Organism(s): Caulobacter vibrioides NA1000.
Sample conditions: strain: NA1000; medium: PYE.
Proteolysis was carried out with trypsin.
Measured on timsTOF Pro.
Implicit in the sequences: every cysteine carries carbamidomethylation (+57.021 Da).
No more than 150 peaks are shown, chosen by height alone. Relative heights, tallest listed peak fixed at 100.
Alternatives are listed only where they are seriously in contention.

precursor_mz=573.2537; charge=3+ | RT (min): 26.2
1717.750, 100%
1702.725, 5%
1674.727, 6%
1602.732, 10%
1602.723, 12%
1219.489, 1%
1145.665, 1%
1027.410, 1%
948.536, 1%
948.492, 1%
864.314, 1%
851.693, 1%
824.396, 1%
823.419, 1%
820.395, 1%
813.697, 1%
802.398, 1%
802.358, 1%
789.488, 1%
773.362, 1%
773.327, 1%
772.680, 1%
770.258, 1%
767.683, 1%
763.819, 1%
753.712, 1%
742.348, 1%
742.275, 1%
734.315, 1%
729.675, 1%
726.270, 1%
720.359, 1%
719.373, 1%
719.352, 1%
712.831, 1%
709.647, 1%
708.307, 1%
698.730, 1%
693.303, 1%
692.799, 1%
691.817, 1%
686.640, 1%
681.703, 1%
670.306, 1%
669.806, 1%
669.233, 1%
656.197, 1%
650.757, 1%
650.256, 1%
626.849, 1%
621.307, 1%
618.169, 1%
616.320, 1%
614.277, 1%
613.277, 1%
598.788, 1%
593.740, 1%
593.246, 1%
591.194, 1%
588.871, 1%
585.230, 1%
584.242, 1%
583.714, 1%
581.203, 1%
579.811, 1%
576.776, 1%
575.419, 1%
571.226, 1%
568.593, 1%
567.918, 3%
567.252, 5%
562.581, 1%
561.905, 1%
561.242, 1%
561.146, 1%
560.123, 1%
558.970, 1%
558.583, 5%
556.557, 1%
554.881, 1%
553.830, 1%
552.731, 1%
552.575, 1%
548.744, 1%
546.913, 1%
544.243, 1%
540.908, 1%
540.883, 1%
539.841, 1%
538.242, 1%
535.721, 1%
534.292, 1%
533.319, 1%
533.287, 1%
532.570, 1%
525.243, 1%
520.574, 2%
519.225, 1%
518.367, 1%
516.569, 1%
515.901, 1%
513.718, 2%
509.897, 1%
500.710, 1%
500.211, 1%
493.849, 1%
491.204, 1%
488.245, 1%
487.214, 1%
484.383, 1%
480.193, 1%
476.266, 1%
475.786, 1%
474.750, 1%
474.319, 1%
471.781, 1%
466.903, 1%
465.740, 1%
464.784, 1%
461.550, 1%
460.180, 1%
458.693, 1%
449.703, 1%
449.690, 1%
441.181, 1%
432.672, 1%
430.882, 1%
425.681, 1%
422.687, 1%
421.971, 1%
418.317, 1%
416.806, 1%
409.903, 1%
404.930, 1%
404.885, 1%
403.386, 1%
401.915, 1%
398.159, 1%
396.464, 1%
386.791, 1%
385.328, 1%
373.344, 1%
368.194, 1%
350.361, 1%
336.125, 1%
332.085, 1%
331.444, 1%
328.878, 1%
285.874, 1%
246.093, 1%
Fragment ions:
  449.69 b8^2+
  461.55 y13^3+
  465.74 y9-H2O^2+
  474.75 y9^2+
  476.27 y4
  491.20 b9-H2O^2+
  500.21 b9^2+
  500.71 b9^2+ isotope
  515.90 y14^3+
  533.29 y5
  535.72 b10^2+
  560.12 b5
  567.25 precursor-H2O^3+
  579.81 y11^2+
  584.24 b11-H2O^2+
  593.25 b11^2+
  650.26 b13^2+
  650.76 b13^2+ isotope
  691.82 y13^2+
  719.35 y7
  742.28 a7
  763.82 b15-NH3^2+
  770.26 b7
  773.36 y14^2+
  802.40 y8-H2O
  820.40 y8
  948.49 y9
  1602.72 y15
  1717.75 precursor
Candidate: DGYGEPIKTADGGIMR with a calcium ion in place of two protons (+37.947 Da); the site is not settled, 40%; else anything else, 60%
Measured neutral mass: 1716.739 Da